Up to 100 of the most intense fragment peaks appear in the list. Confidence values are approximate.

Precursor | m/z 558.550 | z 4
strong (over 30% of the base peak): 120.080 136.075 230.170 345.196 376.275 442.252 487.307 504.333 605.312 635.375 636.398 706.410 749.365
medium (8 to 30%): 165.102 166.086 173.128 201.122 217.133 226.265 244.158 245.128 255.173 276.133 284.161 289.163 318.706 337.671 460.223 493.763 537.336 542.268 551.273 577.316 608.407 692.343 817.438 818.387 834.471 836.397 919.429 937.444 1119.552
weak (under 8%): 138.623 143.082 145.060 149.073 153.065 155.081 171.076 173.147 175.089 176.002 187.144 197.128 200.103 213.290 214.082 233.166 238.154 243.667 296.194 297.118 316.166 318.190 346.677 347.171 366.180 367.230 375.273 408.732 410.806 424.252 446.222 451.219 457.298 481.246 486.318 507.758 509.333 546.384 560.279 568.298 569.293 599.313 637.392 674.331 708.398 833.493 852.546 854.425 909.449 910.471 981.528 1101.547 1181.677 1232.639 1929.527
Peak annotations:
  120.080 imm. F
  136.075 imm. Y
  145.060 int SG
  173.128 int IS-CO
  200.103 int QA
  201.122 int IS
  230.170 tag ion
  244.158 y2-NH3^2+
  276.133 int FQ
  318.190 y3^2+
  345.196 b1
  347.171 int FQA
  376.275 y1
  442.252 b2
  487.307 y2-NH3
  504.333 y2
  577.316 a3
  605.312 b3
  635.375 y3
  674.331 b4-H2O
  692.343 b4
  706.410 y4
  749.365 b5
  817.438 y5-NH3
  818.387 b6-H2O
  834.471 y5
  836.397 b6
  909.449 a7
  919.429 b7-H2O
  937.444 b7
  981.528 y6
  1119.552 b9-H2O
  1232.639 b10-H2O
Proposed sequence: (tmt)-DPYSGSTISLFQAMQK(tmt) 99%
PTMs: a TMT 6/10/11-plex tag on the N-terminus and a TMT 6/10/11-plex tag on K16 | Formula: C94[13C]8H161N21[15N]2O30S | Bonds covered: 13 of 15 | From protein: Plectin (PLEC, Q15149) | Taxon: Homo sapiens | Precursor neutral mass: 2230.171 Da | Order not fixed by the main ion series: I8-L10

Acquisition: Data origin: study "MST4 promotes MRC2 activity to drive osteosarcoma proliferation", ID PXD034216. This one is from Homo sapiens. Sample conditions: strain: SaOS-2; material: osteosarcoma cells; tmt mix: MST4 overexpression and empty vector control, three replicates each. enzyme=trypsin. Instrument used: Orbitrap Fusion. Fragmentation used: HCD.